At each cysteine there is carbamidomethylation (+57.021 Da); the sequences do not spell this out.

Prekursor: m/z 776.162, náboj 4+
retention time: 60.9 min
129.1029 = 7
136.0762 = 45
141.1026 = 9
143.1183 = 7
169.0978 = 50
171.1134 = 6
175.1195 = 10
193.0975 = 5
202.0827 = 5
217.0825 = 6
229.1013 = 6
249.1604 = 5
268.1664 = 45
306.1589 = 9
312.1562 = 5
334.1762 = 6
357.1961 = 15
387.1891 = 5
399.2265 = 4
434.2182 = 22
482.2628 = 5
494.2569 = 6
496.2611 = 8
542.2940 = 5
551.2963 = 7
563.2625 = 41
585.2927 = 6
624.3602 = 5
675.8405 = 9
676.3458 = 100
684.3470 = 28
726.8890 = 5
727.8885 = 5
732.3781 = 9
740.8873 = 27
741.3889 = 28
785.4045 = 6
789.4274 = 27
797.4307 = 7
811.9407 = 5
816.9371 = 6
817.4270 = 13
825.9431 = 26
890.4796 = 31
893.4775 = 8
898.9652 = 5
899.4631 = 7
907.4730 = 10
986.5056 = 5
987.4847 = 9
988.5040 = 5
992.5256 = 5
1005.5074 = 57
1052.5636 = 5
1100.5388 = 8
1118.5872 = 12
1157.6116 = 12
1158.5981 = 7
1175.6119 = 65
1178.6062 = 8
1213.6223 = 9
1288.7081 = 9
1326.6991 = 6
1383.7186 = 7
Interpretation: PAVPMKPMSINSNLLGYIGIDTIIEQMR (very high, 99%)
Calculated monoisotopic mass: 3100.6123 Da | Intensity explained: 85% | Bond coverage: 20 of 27 | Protein's organism: Homo sapiens
Peaks accounted for: y1 at 175.1195; y2 at 306.1589; y3 at 434.2182; y4 at 563.2625; y5 at 676.3458; y6 at 789.4274; y7 at 890.4796; y8 at 1005.5074; y9 at 1118.5872; y10 at 1175.6119; y11 at 1288.7081; b2 at 169.0978; b3 at 268.1664; b5 at 496.2611; b6 at 624.3602; b10 at 1052.5636; b13²⁺ at 684.3470; b14²⁺ at 740.8873; b15²⁺ at 797.4307; b16²⁺ at 825.9431; b17²⁺ at 907.4730; b19²⁺ at 992.5256; y8-H2O²⁺ at 494.2569; y10-H2O at 1157.6116; b14-NH3²⁺ at 732.3781; b16-H2O²⁺ at 816.9371; b16-NH3²⁺ at 817.4270; b17-NH3²⁺ at 898.9652; a2 at 141.1026; AV-CO internal at 143.1183; AV internal at 171.1134; NS internal at 202.0827; DT internal at 217.0825; PM internal at 229.1013; LGY internal at 334.1762; PMK internal at 357.1961; GIDT internal at 387.1891; IGID internal at 399.2265; PMKPM internal at 585.2927; immonium Y at 136.0762; b14²⁺+i at 741.3889; b17-NH3²⁺+i at 899.4631

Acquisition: Biological source: Homo sapiens. Protease: trypsin. How were the ions fragmented? By HCD.